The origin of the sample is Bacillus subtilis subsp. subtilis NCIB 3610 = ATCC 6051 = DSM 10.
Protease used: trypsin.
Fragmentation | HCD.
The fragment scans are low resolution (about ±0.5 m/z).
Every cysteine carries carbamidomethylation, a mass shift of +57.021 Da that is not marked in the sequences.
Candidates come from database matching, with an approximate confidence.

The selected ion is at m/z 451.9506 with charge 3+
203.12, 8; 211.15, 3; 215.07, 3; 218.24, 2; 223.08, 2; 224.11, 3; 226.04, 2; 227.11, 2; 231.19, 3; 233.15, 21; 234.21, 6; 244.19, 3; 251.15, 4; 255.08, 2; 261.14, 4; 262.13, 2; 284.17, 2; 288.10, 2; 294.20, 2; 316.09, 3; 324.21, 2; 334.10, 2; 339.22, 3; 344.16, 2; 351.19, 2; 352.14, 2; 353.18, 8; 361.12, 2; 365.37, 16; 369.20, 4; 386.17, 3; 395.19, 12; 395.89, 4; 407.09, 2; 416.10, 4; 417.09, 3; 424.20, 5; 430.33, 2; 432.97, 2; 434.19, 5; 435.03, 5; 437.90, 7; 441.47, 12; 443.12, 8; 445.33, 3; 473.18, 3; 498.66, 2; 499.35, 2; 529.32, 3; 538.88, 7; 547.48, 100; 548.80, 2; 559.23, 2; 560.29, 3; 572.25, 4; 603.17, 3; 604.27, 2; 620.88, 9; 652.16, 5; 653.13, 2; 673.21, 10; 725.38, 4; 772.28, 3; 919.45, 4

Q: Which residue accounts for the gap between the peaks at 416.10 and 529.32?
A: Delta = 113.22; match: leucine or isoleucine (L/I) (residue mass 113.08).

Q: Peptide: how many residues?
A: The peptide is 11 residues long.

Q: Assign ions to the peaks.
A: 416.10 [y3 +LKR] | 529.32 [y4 +L] | 725.38 [y6 +PV] | 441.47 [y7²⁺ +R] | 547.48 [y9²⁺ +PD] | 365.37 [y9³⁺] | 620.88 [y10²⁺ +F] | 261.14 [b2 +LF] | 473.18 [b4 +PD] | 233.15 [a2]

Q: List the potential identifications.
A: LFPDRPVLLKR 0.99

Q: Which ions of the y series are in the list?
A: y3, y4, y6, y7, y9 and y10.